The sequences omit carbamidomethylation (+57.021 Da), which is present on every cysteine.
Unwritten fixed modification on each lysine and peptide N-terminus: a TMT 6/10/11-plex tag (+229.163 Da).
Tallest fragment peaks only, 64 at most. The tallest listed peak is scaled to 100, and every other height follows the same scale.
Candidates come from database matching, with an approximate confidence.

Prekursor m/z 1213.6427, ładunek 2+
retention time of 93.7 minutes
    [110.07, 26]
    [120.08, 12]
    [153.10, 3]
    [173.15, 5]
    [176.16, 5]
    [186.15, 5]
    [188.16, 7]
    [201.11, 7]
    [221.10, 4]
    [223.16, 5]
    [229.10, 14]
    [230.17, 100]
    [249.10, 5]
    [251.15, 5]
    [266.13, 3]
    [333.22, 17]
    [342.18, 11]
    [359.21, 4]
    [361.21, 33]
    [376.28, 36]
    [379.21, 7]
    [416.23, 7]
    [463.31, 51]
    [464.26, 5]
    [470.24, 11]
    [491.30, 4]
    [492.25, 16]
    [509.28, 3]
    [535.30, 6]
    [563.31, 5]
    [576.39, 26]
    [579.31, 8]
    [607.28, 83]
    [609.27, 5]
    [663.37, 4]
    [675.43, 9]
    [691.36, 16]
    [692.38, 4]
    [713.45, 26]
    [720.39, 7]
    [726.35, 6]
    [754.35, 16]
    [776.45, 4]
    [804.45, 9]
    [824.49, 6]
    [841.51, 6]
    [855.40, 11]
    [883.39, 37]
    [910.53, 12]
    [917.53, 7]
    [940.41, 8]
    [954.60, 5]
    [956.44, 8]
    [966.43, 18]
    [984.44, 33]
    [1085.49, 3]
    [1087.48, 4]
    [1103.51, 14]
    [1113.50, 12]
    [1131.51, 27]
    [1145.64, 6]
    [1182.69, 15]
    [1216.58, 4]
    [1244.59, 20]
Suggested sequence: MMDFETFLPMLQHISK
Assignment confidence: 0.99
Theoretical neutral mass: 2425.2614 Da | Precursor error: +3.9 ppm | Matched intensity: 82% | Backbone bonds with an ion: 14 of 15 | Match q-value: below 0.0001 | Protein match: Myosin light chain 3 (Myl3, P09542) | Measured neutral mass: 2425.271 Da | Order taken from the database: P9-M10
Fragment assignments:
    [110.07, 26] imm(H)
    [120.08, 12] imm(F)
    [153.10, 3] none
    [173.15, 5] none
    [176.16, 5] none
    [186.15, 5] none
    [188.16, 7] none
    [201.11, 7] int PM-CO
    [221.10, 4] none
    [223.16, 5] int HI-CO
    [229.10, 14] int PM
    [230.17, 100] whole tag
    [249.10, 5] none
    [251.15, 5] int HI
    [266.13, 3] int QH
    [333.22, 17] a1
    [342.18, 11] int LPM
    [359.21, 4] none
    [361.21, 33] b1
    [376.28, 36] y1
    [379.21, 7] int LQH
    [416.23, 7] none
    [463.31, 51] y2
    [464.26, 5] a2
    [470.24, 11] int PMLQ
    [491.30, 4] none
    [492.25, 16] b2
    [509.28, 3] none
    [535.30, 6] none
    [563.31, 5] none
    [576.39, 26] y3
    [579.31, 8] none
    [607.28, 83] b3
    [609.27, 5] none
    [663.37, 4] none
    [675.43, 9] none
    [691.36, 16] none
    [692.38, 4] none
    [713.45, 26] y4
    [720.39, 7] int PMLQHI
    [726.35, 6] a4
    [754.35, 16] b4
    [776.45, 4] none
    [804.45, 9] none
    [824.49, 6] y5-NH3
    [841.51, 6] y5
    [855.40, 11] a5
    [883.39, 37] b5
    [910.53, 12] none
    [917.53, 7] none
    [940.41, 8] none
    [954.60, 5] y6
    [956.44, 8] a6
    [966.43, 18] b6-H2O
    [984.44, 33] b6
    [1085.49, 3] none
    [1087.48, 4] none
    [1103.51, 14] a7
    [1113.50, 12] b7-H2O
    [1131.51, 27] b7
    [1145.64, 6] none
    [1182.69, 15] y8
    [1216.58, 4] none
    [1244.59, 20] b8

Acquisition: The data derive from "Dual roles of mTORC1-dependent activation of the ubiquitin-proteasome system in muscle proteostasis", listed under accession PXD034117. Organism: Mus musculus. Conditions of this sample: material: skeletal muscle. The enzyme used for digestion was trypsin. MS instrument: Q Exactive HF.